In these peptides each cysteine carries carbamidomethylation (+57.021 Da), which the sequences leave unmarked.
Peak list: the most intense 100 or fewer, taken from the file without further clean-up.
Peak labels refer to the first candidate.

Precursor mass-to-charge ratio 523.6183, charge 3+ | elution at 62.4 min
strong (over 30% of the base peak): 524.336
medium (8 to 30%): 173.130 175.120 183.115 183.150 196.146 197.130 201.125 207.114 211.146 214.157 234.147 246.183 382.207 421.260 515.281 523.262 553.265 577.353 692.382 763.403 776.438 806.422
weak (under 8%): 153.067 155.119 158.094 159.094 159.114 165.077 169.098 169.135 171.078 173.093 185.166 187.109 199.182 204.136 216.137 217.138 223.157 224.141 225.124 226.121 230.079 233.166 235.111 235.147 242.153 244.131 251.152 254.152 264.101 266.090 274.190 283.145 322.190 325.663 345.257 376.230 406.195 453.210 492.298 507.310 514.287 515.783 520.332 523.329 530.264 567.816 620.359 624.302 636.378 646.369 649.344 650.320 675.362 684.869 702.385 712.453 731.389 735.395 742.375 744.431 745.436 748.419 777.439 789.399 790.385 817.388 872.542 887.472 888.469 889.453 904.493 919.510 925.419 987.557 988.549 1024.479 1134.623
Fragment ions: 246.183 y2 +VK, 173.130 y3^2+ +V, 744.431 y7, 987.557 y9 +DK, 1134.623 y10 +F, 567.816 y10^2+, 649.344 y11^2+ +Y, 684.869 y12^2+ +A, 735.395 y13^2+ +T, 201.125 b2 +VT, 183.115 b2-H2O, 254.152 b3-H2O, 745.436 y7 M+1
Peptide candidates:
- VTAYFDKGENVVVK: 90%
Modified residues: none; Calculated mass: 1567.8246 Da; Precursor error: +5.4 ppm; Intensity explained: 12%; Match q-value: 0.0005; Neutral mass: 1567.833 Da; Stretches of unproven order: D6-K7, G8-V11, V13-K14

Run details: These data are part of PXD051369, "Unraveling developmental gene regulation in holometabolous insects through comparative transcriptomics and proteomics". Source organism: Bombyx mori. Protease: trypsin. The instrument in this experiment was Orbitrap Exploris 480; ions were fragmented by HCD.